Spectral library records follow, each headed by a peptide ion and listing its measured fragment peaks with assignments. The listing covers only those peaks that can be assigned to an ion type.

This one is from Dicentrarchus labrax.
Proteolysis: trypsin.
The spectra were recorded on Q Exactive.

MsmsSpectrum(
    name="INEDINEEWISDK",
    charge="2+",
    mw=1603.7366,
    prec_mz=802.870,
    mz=np.array([129.102,130.086,147.113,159.091,200.139,211.107,216.098,226.082,228.134,244.093,262.139,340.150,349.171,357.176,359.119,373.135,455.175,462.256,472.204,559.213,648.333,777.379,906.419,1003.435,1020.462,1133.550,1377.621,1491.659]),
    intensity=np.array([391,132,356,250,133,426,99,181,970,493,160,241,999,103,513,244,339,481,397,172,593,345,403,126,912,373,334,132]),
    annotation=["y1-H2O+","y1-NH3+","y1+","imm. W","a2+","b2-NH3+","int. NE-CO","int. NE-H2O","b2+","int. NE","y2+","b3-NH3+","y3+","b3+","int. NED","int. NEE","b4-NH3+","y4+","b4+","int. NEEW","y5+","y6+","y7+","y8-NH3+","y8+","y9+","y11+","y12+"]
)
Confidence: fairly confident, 90%